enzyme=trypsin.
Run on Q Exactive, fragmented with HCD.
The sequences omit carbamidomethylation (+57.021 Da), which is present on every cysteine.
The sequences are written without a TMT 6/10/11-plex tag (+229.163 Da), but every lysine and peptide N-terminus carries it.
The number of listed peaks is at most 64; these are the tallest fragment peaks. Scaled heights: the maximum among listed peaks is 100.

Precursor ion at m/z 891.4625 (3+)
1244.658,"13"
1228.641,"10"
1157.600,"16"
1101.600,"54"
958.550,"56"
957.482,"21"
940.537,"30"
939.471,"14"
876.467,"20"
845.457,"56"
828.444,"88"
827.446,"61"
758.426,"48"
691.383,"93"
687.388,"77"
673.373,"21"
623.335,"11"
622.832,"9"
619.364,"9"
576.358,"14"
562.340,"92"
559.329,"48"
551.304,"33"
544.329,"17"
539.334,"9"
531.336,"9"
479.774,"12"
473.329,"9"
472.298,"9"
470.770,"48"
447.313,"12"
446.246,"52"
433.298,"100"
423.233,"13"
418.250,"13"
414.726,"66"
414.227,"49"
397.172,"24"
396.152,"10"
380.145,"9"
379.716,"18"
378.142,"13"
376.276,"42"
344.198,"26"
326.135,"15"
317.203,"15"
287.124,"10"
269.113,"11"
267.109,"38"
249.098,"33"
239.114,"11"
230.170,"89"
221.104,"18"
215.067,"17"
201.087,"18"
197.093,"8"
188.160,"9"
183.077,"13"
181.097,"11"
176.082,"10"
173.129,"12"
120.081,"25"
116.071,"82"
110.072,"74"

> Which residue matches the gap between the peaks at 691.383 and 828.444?
The interval measures 137.061 and matches histidine (H), residue mass 137.059.

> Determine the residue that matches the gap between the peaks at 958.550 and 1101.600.
The residue matching the gap of 143.050 is glutamate (E) with methylation, residue mass 143.058.

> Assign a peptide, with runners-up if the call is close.
SELQASLE[Methyl]E[Methyl]AEASLEHEEGK
Certainty: 0.90
Alternatives: none found

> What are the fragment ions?
y2 433.30
y4 691.38
y3 562.34
cleaved tag 230.17
y5 828.44
b4 687.39
Imm-H 110.07
y5(2+) 414.73
b6-18 827.45
b7 958.55
b6 845.46
b8 1101.60
b2 446.25
b3 559.33
b5 758.43
y1 376.28
int EH 267.11
int EH-18 249.10
b7-18 940.54
y6 957.48
y4-18 673.37
int AE 201.09
y3-18 544.33
y8 1157.60
b1 317.20
y6-18 939.47
b9 1244.66
int EHE-18 378.14
int AE-18 183.08
a2 418.25
int EH-28 239.11
int E[Methyl]E[Methyl]-18 269.11
y9 1228.64
int EHE 396.15
int E[Methyl]E[Methyl] 287.12
a3 531.34

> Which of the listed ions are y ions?
y1, y2, y3, y4, y5, y6, y8 and y9.

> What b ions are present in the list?
b1, b2, b3, b4, b5, b6, b7, b8 and b9.